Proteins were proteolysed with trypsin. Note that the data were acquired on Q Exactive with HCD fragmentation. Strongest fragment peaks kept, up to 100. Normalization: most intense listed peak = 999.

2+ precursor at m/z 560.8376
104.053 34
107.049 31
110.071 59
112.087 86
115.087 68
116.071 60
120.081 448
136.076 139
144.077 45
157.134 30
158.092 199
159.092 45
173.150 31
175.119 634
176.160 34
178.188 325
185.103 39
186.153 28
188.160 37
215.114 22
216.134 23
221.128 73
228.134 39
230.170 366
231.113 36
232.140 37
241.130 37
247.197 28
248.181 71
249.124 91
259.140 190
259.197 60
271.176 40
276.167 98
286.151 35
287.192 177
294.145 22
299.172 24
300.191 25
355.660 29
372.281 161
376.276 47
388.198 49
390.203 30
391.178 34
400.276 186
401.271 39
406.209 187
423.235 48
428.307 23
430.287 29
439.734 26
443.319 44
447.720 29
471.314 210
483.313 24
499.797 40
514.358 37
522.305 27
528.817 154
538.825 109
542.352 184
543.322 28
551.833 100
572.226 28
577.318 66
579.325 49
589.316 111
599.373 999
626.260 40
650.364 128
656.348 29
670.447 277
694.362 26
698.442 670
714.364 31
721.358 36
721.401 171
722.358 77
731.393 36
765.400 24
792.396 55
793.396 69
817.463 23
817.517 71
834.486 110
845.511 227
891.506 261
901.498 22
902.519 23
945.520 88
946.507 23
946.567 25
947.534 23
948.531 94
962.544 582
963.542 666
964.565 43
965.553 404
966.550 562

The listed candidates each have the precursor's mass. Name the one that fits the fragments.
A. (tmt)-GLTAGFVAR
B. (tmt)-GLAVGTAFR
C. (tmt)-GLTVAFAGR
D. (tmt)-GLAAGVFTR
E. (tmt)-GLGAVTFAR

D
Totals of matched b and y ions: 6 for A, 8 for B, 7 for C, 16 for D and 6 for E.

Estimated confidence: 99%
Fragment matches: y1+ at 175.119 | y2+ at 276.167 | y3+ at 423.235 | y4+ at 522.305 | y5+ at 579.325 | y6+ at 650.364 | y7+ at 721.401 | y8+ at 834.486 | b1+ at 287.192 | b2+ at 400.276 | b3+ at 471.314 | b4+ at 542.352 | b5+ at 599.373 | b6+ at 698.442 | b7+ at 845.511 | b8+ at 946.567 | y1-NH3+ at 158.092 | y2-NH3+ at 259.140 | y3-NH3+ at 406.209 | y8-NH3+ at 817.463 | a1+ at 259.197 | a2+ at 372.281 | a3+ at 443.319 | a4+ at 514.358 | a6+ at 670.447 | a7+ at 817.517 | precursor-H2O++ at 551.833 | internal-FT-CO at 221.128 | internal-AGV at 228.134 | internal-FT-H2O at 231.113 | internal-FT at 249.124 | internal-AAGV at 299.172 | imm R-NH3 at 112.087 | imm F at 120.081 | whole tag at 230.170